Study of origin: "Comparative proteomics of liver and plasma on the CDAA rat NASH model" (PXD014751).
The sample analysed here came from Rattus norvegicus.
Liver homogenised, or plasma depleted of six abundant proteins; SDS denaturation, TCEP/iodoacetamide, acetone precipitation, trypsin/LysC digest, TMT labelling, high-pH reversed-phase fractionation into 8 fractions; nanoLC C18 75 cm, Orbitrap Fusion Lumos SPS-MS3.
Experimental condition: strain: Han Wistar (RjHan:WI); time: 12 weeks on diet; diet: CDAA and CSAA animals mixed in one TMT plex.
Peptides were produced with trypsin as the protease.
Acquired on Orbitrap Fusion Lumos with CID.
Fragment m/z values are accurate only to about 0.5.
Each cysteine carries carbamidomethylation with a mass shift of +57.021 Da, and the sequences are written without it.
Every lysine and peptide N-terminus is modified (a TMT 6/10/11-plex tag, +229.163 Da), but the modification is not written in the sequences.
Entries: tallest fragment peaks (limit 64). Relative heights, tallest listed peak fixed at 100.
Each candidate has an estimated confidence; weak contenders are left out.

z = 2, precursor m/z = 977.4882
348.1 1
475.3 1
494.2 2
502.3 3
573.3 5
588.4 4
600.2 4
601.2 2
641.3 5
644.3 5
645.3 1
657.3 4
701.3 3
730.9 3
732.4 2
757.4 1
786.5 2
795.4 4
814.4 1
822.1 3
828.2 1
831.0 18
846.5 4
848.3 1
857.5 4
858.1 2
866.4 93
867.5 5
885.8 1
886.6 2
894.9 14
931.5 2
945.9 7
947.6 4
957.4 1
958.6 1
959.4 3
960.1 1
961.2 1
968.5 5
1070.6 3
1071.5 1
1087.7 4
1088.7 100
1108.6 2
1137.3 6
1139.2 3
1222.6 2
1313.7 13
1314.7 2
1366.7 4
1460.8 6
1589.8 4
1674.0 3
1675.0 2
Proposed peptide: SGTIGSNELPGAFEAAGF
How sure: 0.99
Chemical formula: C84[13C]4H133N20[15N]O29
Calculated monoisotopic mass: 1952.9683 Da
Explained intensity: 76%
Precursor neutral mass: 1952.962 Da
Cleavage: one end was not made by the enzyme
Order not fixed by the main ion series: S1-T3, G5-S6, E8-L9, P10-A12, A16-G17
Annotation: 494.2: y5, 641.3: y6, 866.4: y9, 1366.7: y14, 475.3: b3, 588.4: b4, 732.4: b6, 846.5: b7, 1088.7: b9, 1313.7: b12, 1460.8: b13, 1589.8: b14, 831.0: b15++, 894.9: b17++, 1070.6: b9-H2O, 947.6: a8, 968.5: prec-H2O++, 867.5: y9 iso1, 1314.7: b12 iso1